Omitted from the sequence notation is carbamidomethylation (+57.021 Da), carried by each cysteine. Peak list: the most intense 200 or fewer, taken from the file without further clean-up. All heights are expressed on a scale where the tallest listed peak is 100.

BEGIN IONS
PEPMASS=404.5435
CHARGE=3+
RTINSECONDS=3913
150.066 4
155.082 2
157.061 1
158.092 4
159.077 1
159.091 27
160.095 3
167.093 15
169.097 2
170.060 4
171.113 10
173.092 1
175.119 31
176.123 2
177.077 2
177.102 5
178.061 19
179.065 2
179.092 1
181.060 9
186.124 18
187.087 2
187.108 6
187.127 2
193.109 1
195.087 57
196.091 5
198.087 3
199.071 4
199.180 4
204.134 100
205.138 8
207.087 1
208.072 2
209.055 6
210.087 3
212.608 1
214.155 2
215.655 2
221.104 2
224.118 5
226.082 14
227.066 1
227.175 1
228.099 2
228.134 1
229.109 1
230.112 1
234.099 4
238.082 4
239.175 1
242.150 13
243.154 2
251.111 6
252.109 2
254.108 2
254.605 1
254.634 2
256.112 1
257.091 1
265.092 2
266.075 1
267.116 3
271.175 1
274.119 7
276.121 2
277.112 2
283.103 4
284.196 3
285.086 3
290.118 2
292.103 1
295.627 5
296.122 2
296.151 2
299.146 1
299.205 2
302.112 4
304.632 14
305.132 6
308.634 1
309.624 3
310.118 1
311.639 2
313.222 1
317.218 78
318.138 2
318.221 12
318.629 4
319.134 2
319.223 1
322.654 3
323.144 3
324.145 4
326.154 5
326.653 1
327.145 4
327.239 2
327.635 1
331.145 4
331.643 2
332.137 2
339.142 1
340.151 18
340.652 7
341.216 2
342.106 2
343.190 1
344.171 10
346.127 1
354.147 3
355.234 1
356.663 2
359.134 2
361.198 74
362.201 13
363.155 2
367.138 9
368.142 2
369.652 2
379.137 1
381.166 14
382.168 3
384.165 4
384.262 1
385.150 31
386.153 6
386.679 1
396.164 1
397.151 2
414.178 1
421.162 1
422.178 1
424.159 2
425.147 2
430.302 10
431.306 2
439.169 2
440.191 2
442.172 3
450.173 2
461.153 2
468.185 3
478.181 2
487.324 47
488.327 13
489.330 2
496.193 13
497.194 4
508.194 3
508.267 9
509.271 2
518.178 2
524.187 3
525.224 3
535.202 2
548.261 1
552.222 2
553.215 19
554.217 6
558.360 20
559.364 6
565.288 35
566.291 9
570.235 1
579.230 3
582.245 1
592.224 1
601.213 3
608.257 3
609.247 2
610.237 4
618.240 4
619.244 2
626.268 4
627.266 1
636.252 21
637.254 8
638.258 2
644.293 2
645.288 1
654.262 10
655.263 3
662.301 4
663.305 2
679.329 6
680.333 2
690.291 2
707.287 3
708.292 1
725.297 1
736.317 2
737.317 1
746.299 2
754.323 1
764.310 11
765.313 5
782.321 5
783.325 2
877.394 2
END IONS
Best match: GHWDGTAGIIGK
Conf.: firm
Mods: none; Elemental formula: C54H82N16O16; Explained intensity: 53%; Bond coverage: 9 of 11; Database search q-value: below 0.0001; Residues the ladder does not order: G1-H2, G11-K12
Peaks accounted for:
m/z 155.082: internal TA-H2O
m/z 159.077: internal GT
m/z 159.091: immonium W
m/z 160.095: immonium W iso1
m/z 167.093: a2+
m/z 171.113: internal GI
m/z 173.092: internal TA
m/z 177.077: b2-H2O+
m/z 186.124: y2-H2O+
m/z 187.108: y2-NH3+
m/z 187.127: y2-H2O+ iso1
m/z 195.087: b2+
m/z 196.091: b2+ iso1
m/z 199.180: internal II-CO
m/z 204.134: y2+
m/z 205.138: y2+ iso1
m/z 215.655: y4++
m/z 227.175: internal II
m/z 230.112: internal GTA
m/z 242.150: internal AGI
m/z 243.154: internal AGI iso1
m/z 274.119: internal WD-CO
m/z 277.112: b5++
m/z 284.196: internal GII
m/z 296.151: internal HW-CO
m/z 299.205: y3-H2O+
m/z 302.112: internal WD
m/z 317.218: y3+
m/z 318.221: y3+ iso1
m/z 318.629: b6-H2O++
m/z 319.223: y3+ iso2
m/z 324.145: internal HW
m/z 327.635: b6++
m/z 341.216: internal GIIG
m/z 354.147: b7-H2O++
m/z 355.234: internal AGII
m/z 359.134: internal WDG
m/z 363.155: b7++
m/z 381.166: b3+
m/z 382.168: b3+ iso1
m/z 430.302: y4+
m/z 431.306: y4+ iso1
m/z 439.169: internal HWD
m/z 478.181: b4-H2O+
m/z 487.324: y5+
m/z 488.327: y5+ iso1
m/z 489.330: y5+ iso2
m/z 496.193: b4+
m/z 497.194: b4+ iso1
m/z 535.202: b5-H2O+
m/z 553.215: b5+
m/z 554.217: b5+ iso1
m/z 558.360: y6+
m/z 559.364: y6+ iso1
m/z 626.268: a6+
m/z 627.266: a6+ iso1
m/z 636.252: b6-H2O+
m/z 637.254: b6-H2O+ iso1
m/z 638.258: b6-H2O+ iso2
m/z 654.262: b6+
m/z 655.263: b6+ iso1
m/z 707.287: b7-H2O+
m/z 708.292: b7-H2O+ iso1
m/z 725.297: b7+
m/z 754.323: a8+
m/z 764.310: b8-H2O+
m/z 765.313: b8-H2O+ iso1
m/z 782.321: b8+
m/z 783.325: b8+ iso1
m/z 877.394: b9-H2O+

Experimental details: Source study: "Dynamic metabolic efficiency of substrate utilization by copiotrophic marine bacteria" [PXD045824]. Organisms in this study: Alteromonas macleodii and Ruegeria pomeroyi DSS-3. The sample: strain: DSS-3; material: cells; medium: acetate. Digest: trypsin. Spectrometer: Orbitrap Fusion.